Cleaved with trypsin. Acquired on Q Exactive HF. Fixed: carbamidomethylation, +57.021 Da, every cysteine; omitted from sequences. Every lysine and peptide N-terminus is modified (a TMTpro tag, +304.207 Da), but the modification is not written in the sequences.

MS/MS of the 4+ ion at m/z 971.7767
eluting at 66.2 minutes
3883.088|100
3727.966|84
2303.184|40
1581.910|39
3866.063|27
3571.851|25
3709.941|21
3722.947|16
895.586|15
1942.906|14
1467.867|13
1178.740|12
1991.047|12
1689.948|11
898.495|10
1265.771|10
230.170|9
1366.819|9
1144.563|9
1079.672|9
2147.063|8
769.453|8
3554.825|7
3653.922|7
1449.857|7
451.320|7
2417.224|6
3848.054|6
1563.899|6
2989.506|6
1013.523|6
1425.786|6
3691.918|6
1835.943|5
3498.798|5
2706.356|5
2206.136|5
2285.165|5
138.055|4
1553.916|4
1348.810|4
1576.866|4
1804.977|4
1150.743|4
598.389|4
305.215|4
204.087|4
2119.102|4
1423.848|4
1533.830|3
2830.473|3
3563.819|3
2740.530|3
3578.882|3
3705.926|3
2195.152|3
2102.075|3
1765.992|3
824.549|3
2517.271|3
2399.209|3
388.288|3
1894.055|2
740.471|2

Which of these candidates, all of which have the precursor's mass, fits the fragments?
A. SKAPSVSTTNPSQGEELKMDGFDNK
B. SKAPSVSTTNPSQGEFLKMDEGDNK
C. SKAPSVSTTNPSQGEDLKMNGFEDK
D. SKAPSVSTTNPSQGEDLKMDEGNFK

D. A count of matched b and y ions gives 19 for A, 19 for B, 25 for C and 28 for D.

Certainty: 0.99
Annotated peaks: 305.215: cleaved tag; 451.320: y1; 598.389: y2; 769.453: y4; 824.549: b2; 895.586: b3; 898.495: y5; 1013.523: y6; 1079.672: b5; 1144.563: y7; 1150.743: a6; 1178.740: b6; 1265.771: b7; 1348.810: b8-H2O; 1366.819: b8; 1449.857: b9-H2O; 1467.867: b9; 1553.916: a10; 1563.899: b10-H2O; 1576.866: y8; 1581.910: b10; 1689.948: y9; 1765.992: b12; 1804.977: y10; 1894.055: b13; 1991.047: y12; 2102.075: y13-NH3; 2119.102: y13; 2195.152: b16; 2206.136: y14; 2285.165: y15-H2O; 2303.184: y15; 2399.209: y16-H2O; 2417.224: y16; 2706.356: y19; 2740.530: b18; 2989.506: y22